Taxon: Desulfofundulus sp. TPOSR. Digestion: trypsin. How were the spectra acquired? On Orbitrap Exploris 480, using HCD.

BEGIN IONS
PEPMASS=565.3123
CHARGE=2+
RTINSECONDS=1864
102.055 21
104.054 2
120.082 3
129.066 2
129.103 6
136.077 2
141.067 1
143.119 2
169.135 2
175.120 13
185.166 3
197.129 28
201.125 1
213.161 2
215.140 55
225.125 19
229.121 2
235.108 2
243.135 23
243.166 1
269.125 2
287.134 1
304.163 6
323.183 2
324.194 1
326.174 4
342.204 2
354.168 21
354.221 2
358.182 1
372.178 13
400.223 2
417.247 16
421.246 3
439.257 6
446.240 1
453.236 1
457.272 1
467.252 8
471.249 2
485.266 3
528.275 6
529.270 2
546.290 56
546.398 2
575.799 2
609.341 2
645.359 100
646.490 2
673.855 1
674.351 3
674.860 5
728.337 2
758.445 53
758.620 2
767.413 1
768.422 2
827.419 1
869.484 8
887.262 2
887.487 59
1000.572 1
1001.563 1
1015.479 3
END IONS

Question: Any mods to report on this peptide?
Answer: The answer is no.

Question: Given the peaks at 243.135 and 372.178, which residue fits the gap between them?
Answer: The difference is 129.043, which corresponds to glutamate (E), residue mass 129.043.

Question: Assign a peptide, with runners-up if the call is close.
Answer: ELEIVELER
P(correct): 0.99

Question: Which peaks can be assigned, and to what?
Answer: a1 at 102.055 | y1 at 175.120 | int. IV-CO at 185.166 | int. VE-CO at 201.125 | int. IV at 213.161 | a2 at 215.140 | b2-H2O at 225.125 | int. VE at 229.121 | b2 at 243.135 | y2-NH3 at 287.134 | y2 at 304.163 | y5++ at 323.183 | int. EIV-H2O at 324.194 | int. EIV at 342.204 | b3-H2O at 354.168 | b3 at 372.178 | y3-NH3 at 400.223 | y3 at 417.247 | b4-H2O at 467.252 | int. EIVE at 471.249 | b4 at 485.266 | y4-H2O at 528.275 | y4 at 546.290 | y5 at 645.359 | y6 at 758.445 | y7-H2O at 869.484 | y7 at 887.487 | y8 at 1000.572

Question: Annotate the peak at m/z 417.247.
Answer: That peak, m/z 417.247, is y3: the last 3 residues (LER), charge 1+.